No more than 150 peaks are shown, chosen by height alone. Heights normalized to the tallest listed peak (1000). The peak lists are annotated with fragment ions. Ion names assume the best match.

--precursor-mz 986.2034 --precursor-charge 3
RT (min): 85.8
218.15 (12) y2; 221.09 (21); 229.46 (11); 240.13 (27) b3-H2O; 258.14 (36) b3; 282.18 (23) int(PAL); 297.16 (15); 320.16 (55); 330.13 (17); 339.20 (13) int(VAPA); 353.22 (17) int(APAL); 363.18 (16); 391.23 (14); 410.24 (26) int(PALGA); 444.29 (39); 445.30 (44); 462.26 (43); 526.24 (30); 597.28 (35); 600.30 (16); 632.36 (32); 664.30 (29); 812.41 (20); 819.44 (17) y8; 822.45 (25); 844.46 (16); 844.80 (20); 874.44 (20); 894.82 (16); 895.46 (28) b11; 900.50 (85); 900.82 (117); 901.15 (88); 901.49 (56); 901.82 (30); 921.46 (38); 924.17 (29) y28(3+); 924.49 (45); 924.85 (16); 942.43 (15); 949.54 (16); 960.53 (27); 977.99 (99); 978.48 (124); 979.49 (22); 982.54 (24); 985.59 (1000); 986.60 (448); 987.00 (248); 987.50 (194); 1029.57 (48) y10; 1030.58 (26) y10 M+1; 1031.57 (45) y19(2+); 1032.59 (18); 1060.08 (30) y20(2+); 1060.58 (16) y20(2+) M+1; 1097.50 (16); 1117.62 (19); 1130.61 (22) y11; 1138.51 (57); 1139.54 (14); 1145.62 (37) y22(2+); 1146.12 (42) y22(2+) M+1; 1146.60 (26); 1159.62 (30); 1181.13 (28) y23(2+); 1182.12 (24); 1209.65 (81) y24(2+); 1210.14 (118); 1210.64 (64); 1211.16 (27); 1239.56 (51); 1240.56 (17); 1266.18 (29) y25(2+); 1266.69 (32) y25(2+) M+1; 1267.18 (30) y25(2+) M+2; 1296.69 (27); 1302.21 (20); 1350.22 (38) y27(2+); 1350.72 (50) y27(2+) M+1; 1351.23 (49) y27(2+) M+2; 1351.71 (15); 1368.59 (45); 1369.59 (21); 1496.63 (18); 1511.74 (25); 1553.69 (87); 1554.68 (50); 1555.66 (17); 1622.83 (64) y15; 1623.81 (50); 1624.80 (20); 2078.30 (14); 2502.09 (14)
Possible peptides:
1. SVAPALGAGNGVVLKPHEETPIC(cam)GGTLIAK (highly likely)
Modified residues: carbamidomethylation on C23
Error: +1.1 ppm
Backbone bonds with an ion: 13 of 29
Protein match: Aldehyde dehydrogenase (BATR1942_01265, A0ABM5LTM7)
Location: 163-192
Protein's organism: Bacillus atrophaeus

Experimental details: Biological source: Bacillus atrophaeus ATCC 9372. Sample conditions: strain: ATCC 9372; material: spores; extract: SDS-PAGE single band, trypsin digest. The peptides come from proteins digested with trypsin. The instrument used was Q Exactive HF.